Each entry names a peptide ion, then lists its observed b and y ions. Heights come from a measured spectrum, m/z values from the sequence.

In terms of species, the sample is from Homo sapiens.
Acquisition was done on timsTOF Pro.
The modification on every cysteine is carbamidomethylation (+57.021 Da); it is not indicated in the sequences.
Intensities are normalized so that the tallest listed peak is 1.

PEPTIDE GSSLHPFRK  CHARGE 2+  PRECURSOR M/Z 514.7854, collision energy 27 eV
450.28 | 0.465 = y3
482.24 | 0.716 = b5
547.34 | 1.000 = y4
684.39 | 0.271 = y5
726.36 | 0.284 = b7
797.48 | 0.090 = y6

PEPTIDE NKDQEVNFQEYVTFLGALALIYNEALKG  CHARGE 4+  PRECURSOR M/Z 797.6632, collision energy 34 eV
388.26 | 0.986 = y4
414.70 | 0.569 = b7++
488.23 | 0.931 = b8++
517.30 | 0.764 = y5
615.27 | 0.639 = b5
616.78 | 0.444 = b10++
631.34 | 0.917 = y6
698.31 | 0.639 = b11++
714.34 | 0.708 = b6
794.40 | 0.167 = y7
828.38 | 0.292 = b7
907.49 | 0.792 = y8
975.45 | 0.125 = b8
992.48 | 0.833 = b17++
1020.57 | 0.347 = y9
1049.02 | 1.000 = b18++
1091.61 | 0.278 = y10
1103.51 | 0.528 = b9
1279.15 | 0.778 = b22++
1400.70 | 0.250 = b24++

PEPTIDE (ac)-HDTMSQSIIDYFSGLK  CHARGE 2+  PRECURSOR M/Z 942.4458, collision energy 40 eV
147.11 | 1.000 = y1
260.20 | 0.768 = y2
614.22 | 0.232 = b5
829.41 | 0.890 = y7
942.40 | 0.524 = b8
942.49 | 0.378 = y8

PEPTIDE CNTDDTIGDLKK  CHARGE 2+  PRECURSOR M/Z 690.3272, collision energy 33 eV
275.08 | 0.288 = b2
388.29 | 1.000 = y3
560.34 | 0.985 = y5
606.18 | 0.136 = b5
673.42 | 0.136 = y6
774.47 | 0.288 = y7
1004.53 | 0.288 = y9
1105.57 | 0.636 = y10

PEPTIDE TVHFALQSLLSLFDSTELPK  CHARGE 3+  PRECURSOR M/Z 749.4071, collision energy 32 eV
357.25 | 0.408 = y3
442.73 | 1.000 = b8++
485.25 | 0.276 = b4
486.29 | 0.974 = y4
499.28 | 0.303 = b9++
525.28 | 0.737 = y9++
555.82 | 0.118 = b10++
556.29 | 0.737 = b5
599.33 | 0.592 = b11++
669.37 | 0.263 = b6
674.37 | 0.750 = y6
789.40 | 0.500 = y7
797.43 | 0.763 = b7
884.46 | 0.710 = b8
936.47 | 0.447 = y8
997.55 | 0.671 = b9
1049.55 | 0.684 = y9
1136.58 | 0.237 = y10
1197.66 | 0.276 = b11
1249.67 | 0.118 = y11

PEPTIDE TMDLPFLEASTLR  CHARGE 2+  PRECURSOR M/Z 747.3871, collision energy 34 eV
348.12 | 1.000 = b3
389.25 | 0.373 = y3
461.21 | 0.180 = b4
547.32 | 0.287 = y5
558.26 | 0.240 = b5
676.36 | 0.420 = y6
789.45 | 0.167 = y7
936.51 | 0.507 = y8
1033.57 | 0.453 = y9
1146.65 | 0.233 = y10
1261.68 | 0.280 = y11

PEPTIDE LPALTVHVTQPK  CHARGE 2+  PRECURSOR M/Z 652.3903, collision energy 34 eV
244.17 | 0.175 = y2
282.18 | 0.683 = b3
372.22 | 1.000 = y3
395.27 | 0.619 = b4
473.27 | 0.857 = y4
496.31 | 0.762 = b5
572.34 | 0.857 = y5
595.38 | 0.333 = b6
709.40 | 0.920 = y6
732.44 | 0.508 = b7
808.47 | 0.635 = y7
831.51 | 0.571 = b8
909.52 | 0.317 = y8
932.56 | 0.175 = b9
1022.60 | 0.349 = y9
1060.61 | 0.333 = b10
1093.64 | 0.175 = y10
1190.69 | 0.524 = y11

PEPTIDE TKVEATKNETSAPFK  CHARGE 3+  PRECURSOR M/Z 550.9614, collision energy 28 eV
294.18 | 0.887 = y2
329.22 | 0.324 = b3
391.23 | 0.690 = y3
447.22 | 0.591 = y8++
458.26 | 0.127 = b4
462.27 | 0.268 = y4
511.27 | 0.690 = y9++
529.30 | 0.605 = b5
549.30 | 0.690 = y5
551.79 | 0.605 = b10++
561.79 | 0.507 = y10++
597.31 | 0.676 = y11++
630.35 | 0.352 = b6
630.83 | 0.479 = b12++
650.35 | 0.507 = y6
661.83 | 1.000 = y12++
711.37 | 0.958 = y13++
758.44 | 0.366 = b7
775.41 | 0.479 = y14++
779.39 | 0.648 = y7
893.44 | 0.648 = y8
1021.53 | 0.563 = y9
1193.62 | 0.423 = y11
1260.64 | 0.141 = b12
1322.66 | 0.310 = y12

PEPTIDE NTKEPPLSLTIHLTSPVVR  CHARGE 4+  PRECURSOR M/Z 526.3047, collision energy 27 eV
454.77 | 0.771 = y8++
470.31 | 0.566 = y4
473.24 | 0.349 = b4
557.34 | 0.241 = y5
570.29 | 1.000 = b5
658.39 | 0.518 = y6
661.89 | 0.988 = y12++
666.37 | 0.687 = b12++
718.44 | 0.265 = y13++
771.47 | 0.530 = y7
780.43 | 0.108 = b7
908.53 | 0.217 = y8
1122.66 | 0.614 = y10

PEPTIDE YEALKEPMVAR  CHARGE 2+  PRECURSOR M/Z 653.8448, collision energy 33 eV
293.11 | 0.663 = b2
364.15 | 0.242 = b3
573.32 | 0.874 = y5
702.36 | 1.000 = y6
734.37 | 0.358 = b6
830.46 | 0.505 = y7
943.54 | 0.200 = y8
962.47 | 0.284 = b8
1014.58 | 0.095 = y9

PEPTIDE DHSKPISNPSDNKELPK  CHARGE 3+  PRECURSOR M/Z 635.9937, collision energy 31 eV
244.17 | 0.267 = y2
253.09 | 0.300 = b2
340.13 | 0.511 = b3
357.25 | 0.733 = y3
465.75 | 0.844 = y8++
486.29 | 0.378 = y4
514.27 | 1.000 = y9++
532.26 | 0.778 = b10++
565.27 | 0.100 = b5
571.30 | 0.811 = y10++
614.39 | 0.211 = y5
614.81 | 0.111 = y11++
678.36 | 0.344 = b6
719.88 | 0.944 = y13++
728.43 | 0.378 = y6
765.39 | 0.645 = b7
783.93 | 0.967 = y14++
827.44 | 0.478 = y15++
831.91 | 0.467 = b15++
843.46 | 0.389 = y7
880.43 | 0.100 = b16++
930.49 | 0.456 = y8
1027.54 | 0.544 = y9
1141.58 | 0.100 = y10
1228.62 | 0.100 = y11
1438.75 | 0.100 = y13

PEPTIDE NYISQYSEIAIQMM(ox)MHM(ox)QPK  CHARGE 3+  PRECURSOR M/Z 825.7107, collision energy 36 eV
278.11 | 0.196 = b2
391.20 | 0.701 = b3
478.23 | 0.495 = b4
519.26 | 0.691 = y4
606.29 | 0.439 = b5
656.32 | 0.327 = y5
769.35 | 0.271 = b6
853.89 | 0.336 = y14++
935.42 | 0.421 = y15++
999.45 | 0.280 = y16++
1042.97 | 1.000 = y17++
1065.43 | 0.421 = y8
1099.51 | 0.346 = y18++
1193.49 | 0.374 = y9
1306.58 | 0.187 = y10